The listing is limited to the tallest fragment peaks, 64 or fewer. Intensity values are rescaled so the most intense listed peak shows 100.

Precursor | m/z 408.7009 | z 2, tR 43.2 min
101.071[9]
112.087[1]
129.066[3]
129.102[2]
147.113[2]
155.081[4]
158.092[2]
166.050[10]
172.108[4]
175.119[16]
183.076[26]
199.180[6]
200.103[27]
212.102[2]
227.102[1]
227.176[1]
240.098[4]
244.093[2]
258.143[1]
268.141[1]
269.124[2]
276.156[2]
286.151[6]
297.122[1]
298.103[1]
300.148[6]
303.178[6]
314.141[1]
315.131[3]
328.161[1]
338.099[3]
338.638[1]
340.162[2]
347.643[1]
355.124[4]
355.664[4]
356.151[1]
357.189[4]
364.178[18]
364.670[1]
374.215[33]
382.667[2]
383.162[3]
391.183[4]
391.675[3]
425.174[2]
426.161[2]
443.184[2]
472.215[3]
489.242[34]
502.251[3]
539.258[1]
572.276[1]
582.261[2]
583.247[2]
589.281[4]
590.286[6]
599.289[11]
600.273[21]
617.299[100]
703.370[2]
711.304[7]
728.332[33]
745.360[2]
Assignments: 175.119: y1, 303.178: y2, 374.215: y3, 489.242: y4, 617.299: y5, 745.360: y6, 200.103: b2, 328.161: b3, 443.184: b4, 158.092: y1-NH3, 286.151: y2-NH3, 357.189: y3-NH3, 472.215: y4-NH3, 599.289: y5-H2O, 600.273: y5-NH3, 300.148: y5-H2O++, 728.332: y6-NH3, 364.178: y6-H2O++, 364.670: y6-NH3++, 183.076: b2-NH3, 425.174: b4-H2O, 426.161: b4-NH3, 172.108: a2, 244.093: internal-QD, 315.131: internal-QDA, 101.071: imm Q, 112.087: imm R-NH3
Putative peptide: AQQDAQR
Reliability: almost certain
Close rivals: nothing close
Theoretical neutral mass: 815.3886 Da; Mass error: -1.6 ppm; Cleavages seen: 6 of 6; Protein match: Prohibitin-2 (PHB2, P50085); Organism: Saccharomyces cerevisiae; Neutral mass: 815.387 Da; Termini: one end was not made by the enzyme; Order taken from the database: none

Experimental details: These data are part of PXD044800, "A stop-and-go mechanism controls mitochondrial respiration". The sample was sourced from Saccharomyces cerevisiae. The sample: material: mitochondria. The protease here was trypsin. For these measurements the instrument was Orbitrap Exploris 480.